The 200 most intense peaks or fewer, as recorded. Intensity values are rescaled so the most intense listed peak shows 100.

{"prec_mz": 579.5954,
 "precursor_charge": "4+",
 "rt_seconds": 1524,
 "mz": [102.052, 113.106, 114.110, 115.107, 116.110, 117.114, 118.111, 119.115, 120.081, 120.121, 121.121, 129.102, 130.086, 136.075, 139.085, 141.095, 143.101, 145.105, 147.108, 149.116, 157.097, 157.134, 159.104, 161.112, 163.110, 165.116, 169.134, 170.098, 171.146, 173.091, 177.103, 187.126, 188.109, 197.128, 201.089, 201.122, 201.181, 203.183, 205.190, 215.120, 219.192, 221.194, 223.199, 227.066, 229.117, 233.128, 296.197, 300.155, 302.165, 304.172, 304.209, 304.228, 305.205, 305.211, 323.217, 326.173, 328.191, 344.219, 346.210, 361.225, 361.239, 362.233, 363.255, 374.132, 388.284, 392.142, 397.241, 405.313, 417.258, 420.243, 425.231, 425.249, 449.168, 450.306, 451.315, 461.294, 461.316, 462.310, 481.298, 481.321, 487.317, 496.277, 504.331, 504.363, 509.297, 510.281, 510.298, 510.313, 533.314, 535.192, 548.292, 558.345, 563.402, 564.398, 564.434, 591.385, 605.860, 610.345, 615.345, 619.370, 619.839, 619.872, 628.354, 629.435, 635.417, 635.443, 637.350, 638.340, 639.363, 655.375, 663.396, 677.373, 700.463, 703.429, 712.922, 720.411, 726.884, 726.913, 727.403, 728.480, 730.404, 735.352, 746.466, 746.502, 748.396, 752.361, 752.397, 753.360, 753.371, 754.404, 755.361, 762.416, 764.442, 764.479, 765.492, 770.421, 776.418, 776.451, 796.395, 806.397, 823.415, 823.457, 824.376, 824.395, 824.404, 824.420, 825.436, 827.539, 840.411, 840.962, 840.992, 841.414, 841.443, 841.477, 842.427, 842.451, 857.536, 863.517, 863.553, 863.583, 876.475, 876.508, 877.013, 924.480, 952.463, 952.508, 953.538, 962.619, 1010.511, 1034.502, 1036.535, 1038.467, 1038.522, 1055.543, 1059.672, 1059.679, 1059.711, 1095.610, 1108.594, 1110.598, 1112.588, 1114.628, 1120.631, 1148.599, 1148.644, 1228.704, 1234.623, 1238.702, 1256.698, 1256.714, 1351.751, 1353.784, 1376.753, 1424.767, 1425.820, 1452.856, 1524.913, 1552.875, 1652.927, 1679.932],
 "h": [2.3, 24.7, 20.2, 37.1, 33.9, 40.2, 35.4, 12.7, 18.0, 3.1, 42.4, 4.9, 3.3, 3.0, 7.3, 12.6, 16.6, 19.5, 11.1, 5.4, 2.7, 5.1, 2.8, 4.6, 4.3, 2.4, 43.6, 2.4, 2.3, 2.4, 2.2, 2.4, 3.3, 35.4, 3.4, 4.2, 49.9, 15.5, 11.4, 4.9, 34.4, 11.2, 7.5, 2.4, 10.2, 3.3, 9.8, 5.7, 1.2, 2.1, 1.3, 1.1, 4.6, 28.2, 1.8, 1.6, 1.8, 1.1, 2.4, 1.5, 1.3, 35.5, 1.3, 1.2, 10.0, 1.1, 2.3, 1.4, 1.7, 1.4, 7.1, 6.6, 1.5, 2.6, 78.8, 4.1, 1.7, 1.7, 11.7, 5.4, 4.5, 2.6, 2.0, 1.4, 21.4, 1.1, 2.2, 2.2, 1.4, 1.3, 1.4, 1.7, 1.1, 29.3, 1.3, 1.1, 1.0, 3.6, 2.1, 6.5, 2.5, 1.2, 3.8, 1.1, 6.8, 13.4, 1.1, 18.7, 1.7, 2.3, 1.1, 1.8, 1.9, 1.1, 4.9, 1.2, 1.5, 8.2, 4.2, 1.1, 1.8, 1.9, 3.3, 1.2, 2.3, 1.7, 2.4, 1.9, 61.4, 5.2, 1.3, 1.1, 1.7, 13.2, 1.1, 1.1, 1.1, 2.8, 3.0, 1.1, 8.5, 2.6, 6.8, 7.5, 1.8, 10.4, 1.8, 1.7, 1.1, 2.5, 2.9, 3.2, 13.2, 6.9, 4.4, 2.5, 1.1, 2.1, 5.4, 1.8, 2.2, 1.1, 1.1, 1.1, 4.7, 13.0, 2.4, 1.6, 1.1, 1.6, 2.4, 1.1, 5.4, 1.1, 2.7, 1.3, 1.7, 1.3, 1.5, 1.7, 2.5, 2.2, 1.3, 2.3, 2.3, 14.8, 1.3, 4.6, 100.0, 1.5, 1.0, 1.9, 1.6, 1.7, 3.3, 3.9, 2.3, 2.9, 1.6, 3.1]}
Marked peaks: y_1 +K[iTRAQ8plex] = 451.32, y_2 +L = 564.40, y_3 +A = 635.44, y_4 +E = 764.48, y_5 +V = 863.55, y_6 +V = 962.62, y_7 +P = 1059.67, b_1 +[iTRAQ8plex]-G = 362.23, b_2 +F = 509.30, b_3 +E = 638.34, b_4 +D = 753.37, b_5 +A = 824.42, b_6 +K[iTRAQ8plex] = 1256.70, b_7(2+) +P = 677.37, b_8 +V = 1452.86, b_8(2+) = 726.91, b_9(2+) +V = 776.45, b_10(2+) +E = 840.96, b_11(2+) +A = 876.48, y_4-18 = 746.47, b_4-18 = 735.35, b_5-18 = 806.40, b_6-18 = 1238.70, b_6-18(2+) = 619.84, a_2 = 481.30, a_3 = 610.35, a_6 = 1228.70, internal PV-28 = 169.13, internal PV = 197.13, internal VE-28 = 201.12, internal VE = 229.12, internal PVV = 296.20, internal VEA = 300.16, internal FED-18 = 374.13, internal FED = 392.14, internal PVVEA = 496.28, internal DAK[iTRAQ8plex] = 619.37, internal AK[iTRAQ8plex]PV = 700.46, cleaved tag = 305.21, tag reporter = 113.11, tag reporter = 114.11, tag reporter = 115.11, tag reporter = 116.11, tag reporter = 117.11, tag reporter = 118.11, tag reporter = 119.12, tag reporter = 120.12, tag reporter = 121.12, b_2 isotope = 510.30
Leading candidate: [iTRAQ8plex]-GFEDAK[iTRAQ8plex]PVVEALK[iTRAQ8plex]
Match probability: 99%
Alternatives: none
Calculated monoisotopic mass: 2314.3665 Da; Share of listed intensity explained: 59%; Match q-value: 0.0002; Observed mass: 2314.352 Da; Stretches of unproven order: none

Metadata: Source species: Arachis hypogaea. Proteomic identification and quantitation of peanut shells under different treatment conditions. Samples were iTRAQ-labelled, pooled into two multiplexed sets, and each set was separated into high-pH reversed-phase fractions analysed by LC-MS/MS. Proteolytic enzyme: trypsin. Instrument for these spectra: TripleTOF 5600.